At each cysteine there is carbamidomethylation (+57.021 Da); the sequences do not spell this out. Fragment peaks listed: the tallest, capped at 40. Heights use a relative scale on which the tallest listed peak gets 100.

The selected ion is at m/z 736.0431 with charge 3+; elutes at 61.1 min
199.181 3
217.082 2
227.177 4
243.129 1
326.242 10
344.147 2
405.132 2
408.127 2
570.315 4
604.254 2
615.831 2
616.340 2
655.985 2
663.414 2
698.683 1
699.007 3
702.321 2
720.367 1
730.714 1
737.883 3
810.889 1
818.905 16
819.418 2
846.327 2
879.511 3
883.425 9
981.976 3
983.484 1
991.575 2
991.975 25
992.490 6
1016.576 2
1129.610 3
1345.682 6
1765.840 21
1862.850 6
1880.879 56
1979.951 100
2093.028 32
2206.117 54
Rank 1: ILVDEYQDTNHSQYLIVR
Est. probability: 0.99
Molecular formula: C98H152N26O32 | Bond coverage: 9 of 17 | Measured neutral mass: 2205.107 Da | Peptide ends: one end was not made by the enzyme | Residues whose order the peaks leave open: Y6-Q7, N10-Q13, Y14-R18
Marked peaks:
  199.181 a2
  217.082 DT internal
  227.177 b2
  326.242 b3
  344.147 VDE internal
  570.315 b5
  615.831 y10++
  663.414 y5
  818.905 y13++
  883.425 y14++
  1129.610 y9
  1345.682 y11
  1765.840 y14
  1862.850 y15-H2O
  1880.879 y15
  1979.951 y16
  2093.028 y17
  2206.117 precursor

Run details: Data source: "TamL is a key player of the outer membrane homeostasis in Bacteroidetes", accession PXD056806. Source organism: Flavobacterium johnsoniae. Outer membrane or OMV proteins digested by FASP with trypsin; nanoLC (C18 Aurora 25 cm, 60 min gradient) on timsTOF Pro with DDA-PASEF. Sample details: medium: CYE medium. enzyme=trypsin. Spectra from timsTOF Pro.